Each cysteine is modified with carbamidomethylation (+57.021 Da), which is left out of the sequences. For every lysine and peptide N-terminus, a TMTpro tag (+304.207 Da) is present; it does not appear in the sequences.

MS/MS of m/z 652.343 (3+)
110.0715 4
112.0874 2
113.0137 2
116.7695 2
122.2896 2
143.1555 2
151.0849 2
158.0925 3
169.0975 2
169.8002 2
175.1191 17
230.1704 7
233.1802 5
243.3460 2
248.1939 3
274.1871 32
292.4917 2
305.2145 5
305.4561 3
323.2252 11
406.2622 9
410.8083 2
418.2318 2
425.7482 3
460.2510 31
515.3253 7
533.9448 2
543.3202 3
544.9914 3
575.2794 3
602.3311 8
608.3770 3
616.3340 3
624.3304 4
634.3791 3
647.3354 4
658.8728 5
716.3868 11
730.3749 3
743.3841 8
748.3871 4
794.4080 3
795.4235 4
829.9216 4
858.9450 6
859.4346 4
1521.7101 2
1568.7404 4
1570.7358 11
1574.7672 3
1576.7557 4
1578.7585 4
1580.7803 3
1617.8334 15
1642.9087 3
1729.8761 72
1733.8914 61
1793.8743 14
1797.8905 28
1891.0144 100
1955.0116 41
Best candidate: THM[Oxidation]EKEDGEVR
Match confidence: very strong, 99%
Next best: none
Elemental formula: C69[13C]14H137N19[15N]4O28S; Explained intensity: 29%; Protein: SNW domain-containing protein 1 (SNW1, A0A9F2QZA7); Residues: 233-243; Neutral mass: 1954.007 Da
Peak labels: 110.0715 is imm H, 112.0874 is imm R-NH3, 158.0925 is y1-NH3, 175.1191 is y1, 274.1871 is y2, 305.2145 is cleaved tag, 406.2622 is b1, 460.2510 is y4, 515.3253 is a2, 543.3202 is b2, 575.2794 is y5, 624.3304 is y8-H2O++, 748.3871 is b7++, 1617.8334 is b9-CH4SO, 1955.0116 is p

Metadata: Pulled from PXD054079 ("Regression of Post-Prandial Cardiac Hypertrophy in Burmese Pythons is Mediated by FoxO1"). The sample under study is from Python bivittatus. Recorded for this sample: material: heart ventricle tissue; mixed: pooled feeding timepoints (TMT multiplex). Proteins were cut into peptides with trypsin. These spectra were measured on Q Exactive HF-X. Processing: isotope clusters collapsed and converted to charge 1; other peaks left as measured.